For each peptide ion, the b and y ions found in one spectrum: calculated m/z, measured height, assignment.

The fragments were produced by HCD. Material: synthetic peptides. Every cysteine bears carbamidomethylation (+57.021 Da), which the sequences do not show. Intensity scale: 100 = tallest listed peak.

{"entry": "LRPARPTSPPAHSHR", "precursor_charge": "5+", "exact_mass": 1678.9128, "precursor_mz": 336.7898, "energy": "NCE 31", "productMz": [135.600,156.593,175.119,200.109,235.458,267.809,268.638,270.192,297.695,304.157,312.178,346.222,352.683,396.746,399.210,401.209,438.282,438.566,440.262,470.916,536.269,594.383,607.306,704.359,792.484,801.411], "ab": [1,2,56,2,1,5,79,29,32,34,18,6,98,43,100,31,4,2,75,2,59,2,49,25,1,1], "ann": ["b2++","y2++","y1","y3++","y6+++","y7+++","y4++","b2","b5++","y5++","y2","b6++","y6++","b7++","y3","y7++","b4","y12+++","b8++","y13+++","y4","b5","y5","y6","b7","y7"]}

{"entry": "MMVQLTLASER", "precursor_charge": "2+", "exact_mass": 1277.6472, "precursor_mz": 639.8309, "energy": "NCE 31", "productMz": [175.119,263.088,304.162,338.685,362.157,391.194,459.256,462.231,490.215,508.790,575.315,603.299,676.362,789.446,917.505,1016.573,1147.614], "ab": [14,100,4,1,21,16,2,34,9,2,33,4,99,97,92,69,12], "ann": ["y1","b2","y2","y6++","b3","y3","y8++","y4","b4","y9++","y5","b5","y6","y7","y8","y9","y10"]}

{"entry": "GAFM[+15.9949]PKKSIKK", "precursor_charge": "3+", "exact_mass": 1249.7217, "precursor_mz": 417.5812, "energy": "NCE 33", "productMz": [129.066,147.113,275.208,276.134,414.787,475.324,488.305,561.839,603.419,731.514,828.567], "ab": [38,74,23,10,52,16,32,41,28,12,100], "ann": ["b2","y1","y2","b3","y7++","y4","y8++","y9++","y5","y6","y7"]}

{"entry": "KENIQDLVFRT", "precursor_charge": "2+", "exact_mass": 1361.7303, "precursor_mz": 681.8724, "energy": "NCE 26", "productMz": [120.066,258.145,276.167,372.188,423.235,485.272,522.303,613.330,617.825,622.343,635.388,728.357,750.414,841.441,878.473,940.510,991.557,1087.578,1105.600,1234.643], "ab": [5,18,19,15,38,33,32,15,5,73,76,57,57,12,100,22,36,11,74,62], "ann": ["y1","b2","y2","b3","y3","b4","y4","b5","y10++","b10++","y5","b6","y6","b7","y7","b8","y8","b9","y9","y10"]}

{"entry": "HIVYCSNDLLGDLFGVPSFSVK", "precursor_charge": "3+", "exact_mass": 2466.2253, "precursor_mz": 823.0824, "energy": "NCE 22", "productMz": [147.113,246.181,251.150,332.687,333.213,350.219,480.282,484.266,495.211,513.282,540.808,551.753,567.314,598.322,608.295,626.832,636.806,664.366,673.313,683.374,694.319,750.861,763.435,820.456,824.395,852.906,874.388,902.440,967.525,989.415,1080.609,1102.499,1195.636,1215.583,1252.657,1272.604,1365.741,1387.631,1500.715], "ab": [4,3,2,1,5,9,2,5,15,5,3,27,2,1,43,1,9,96,7,3,50,41,19,100,20,27,2,17,60,15,7,25,5,10,19,3,3,18,6], "ann": ["y1","y2","b2","y6++","y3","b3","y4","y9++","b8++","b4","y10++","b9++","y5","y11++","b10++","y12++","b11++","y6","b5","y13++","b12++","b13++","y7","y8","b14++","b15++","b7","b16++","y9","b8","y10","b9","y11","b10","y12","b11","y13","b12","b13"]}

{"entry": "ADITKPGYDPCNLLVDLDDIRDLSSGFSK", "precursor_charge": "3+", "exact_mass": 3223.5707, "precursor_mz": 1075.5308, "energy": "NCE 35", "productMz": [147.113,187.071,234.145,300.155,381.213,401.203,438.235,525.267,555.301,612.299,725.383,840.410,846.436,943.472,961.463,996.511,1109.595,1132.565,1224.622,1339.649,1348.647,1452.733,1519.761,1539.740,1567.760,1666.828,1779.912], "ab": [60,29,66,70,10,98,25,16,20,28,18,10,11,11,24,21,100,31,35,18,9,55,10,15,45,44,24], "ann": ["y1","b2","y2","b3","y3","b4","y4","y5","y10++","y6","y7","y8","b8","b17++","b9","y9","y10","y20++","y11","y12","y24++","y13","y27++","b28++","y14","y15","y16"]}

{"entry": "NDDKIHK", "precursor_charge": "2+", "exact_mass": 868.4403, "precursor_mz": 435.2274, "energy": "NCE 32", "productMz": [147.113,230.077,263.179,284.172,320.692,345.104,362.175,378.206,397.256,473.199,525.351,586.283,640.378,723.342,755.405], "ab": [100,52,10,80,36,23,8,59,32,13,26,36,76,26,61], "ann": ["y1","b2","y4++","y2","y5++","b3","b6++","y6++","y3","b4","y4","b5","y5","b6","y6"]}

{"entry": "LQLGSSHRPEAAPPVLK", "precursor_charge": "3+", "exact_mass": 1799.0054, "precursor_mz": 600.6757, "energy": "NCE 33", "productMz": [147.113,242.150,260.197,355.234,440.243,456.318,461.274,553.291,553.371,624.328,651.370,672.855,694.886,721.381,723.397,770.915,779.939,843.968], "ab": [39,86,27,6,2,3,2,3,21,11,8,8,11,4,66,9,100,7], "ann": ["y1","b2","y2","b3","b8++","y4","y9++","b10++","y5","b12++","y12++","b13++","y13++","b14++","y14++","b15++","y15++","y16++"]}

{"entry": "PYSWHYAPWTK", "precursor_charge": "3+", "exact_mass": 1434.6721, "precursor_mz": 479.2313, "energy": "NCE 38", "productMz": [147.113,248.160,261.123,336.150,348.155,417.682,434.240,451.730,453.201,531.293,534.235,602.330,645.291,671.294,765.393,902.452,905.394], "ab": [87,72,31,34,16,16,25,28,19,100,8,41,12,23,29,13,14], "ann": ["y1","y2","b2","b5++","b3","b6++","y3","y7++","b7++","y4","b4","y5","b10++","b5","y6","y7","b7"]}

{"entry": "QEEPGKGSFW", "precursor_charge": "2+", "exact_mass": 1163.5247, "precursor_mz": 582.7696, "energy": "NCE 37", "productMz": [205.097,258.108,352.166,387.151,389.698,439.198,480.725,624.314,681.336,726.342,778.388,813.374,907.431,960.442,1036.473], "ab": [78,31,27,16,29,1,6,21,31,1,100,2,6,2,1], "ann": ["y1","b2","y2","b3","y7++","y3","b9++","y5","y6","b7","y7","b8","y8","b9","y9"]}